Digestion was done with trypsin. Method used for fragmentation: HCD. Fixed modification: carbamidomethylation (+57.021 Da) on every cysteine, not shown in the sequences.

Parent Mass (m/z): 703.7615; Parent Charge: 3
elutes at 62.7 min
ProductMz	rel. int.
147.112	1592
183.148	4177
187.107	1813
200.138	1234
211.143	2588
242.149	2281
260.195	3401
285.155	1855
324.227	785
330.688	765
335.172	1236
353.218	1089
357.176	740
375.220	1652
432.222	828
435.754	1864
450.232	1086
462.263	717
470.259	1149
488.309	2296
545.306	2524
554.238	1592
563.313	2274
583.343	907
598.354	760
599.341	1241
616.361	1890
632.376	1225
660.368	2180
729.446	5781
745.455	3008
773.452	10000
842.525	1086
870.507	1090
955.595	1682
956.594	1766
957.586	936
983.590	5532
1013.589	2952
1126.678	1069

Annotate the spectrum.
147.112 y1, 260.195 y2, 375.220 y3, 488.309 y4, 616.361 y5, 729.446 y6, 842.525 y7, 1013.589 y9, 1126.678 y10, 211.143 b2, 462.263 b5, 563.313 b6, 660.368 b7, 773.452 b8, 870.507 b9, 983.590 b10, 598.354 y5-H2O, 599.341 y5-NH3, 545.306 b6-H2O, 183.148 a2, 632.376 a7, 745.455 a8, 955.595 a10, 242.149 int. LQ, 285.155 int. IGN, 324.227 int. LPI, 357.176 int. QLD, 450.232 int. PPGPT, 470.259 int. LQLD, 956.594 a10 isotope

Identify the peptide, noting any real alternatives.
LPPGPTPLPIIGNILQLDLK
Certainty: good, 90%
Competing matches: PLPGPTPLPIIGNILQLDLK, speculative, 5%

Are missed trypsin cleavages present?
Zero missed sites.

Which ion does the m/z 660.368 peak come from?
m/z 660.368 is b7: the first 7 residues (LPPGPTP), charge 1+.

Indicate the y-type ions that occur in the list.
y1, y2, y3, y4, y5, y6, y7, y9 and y10.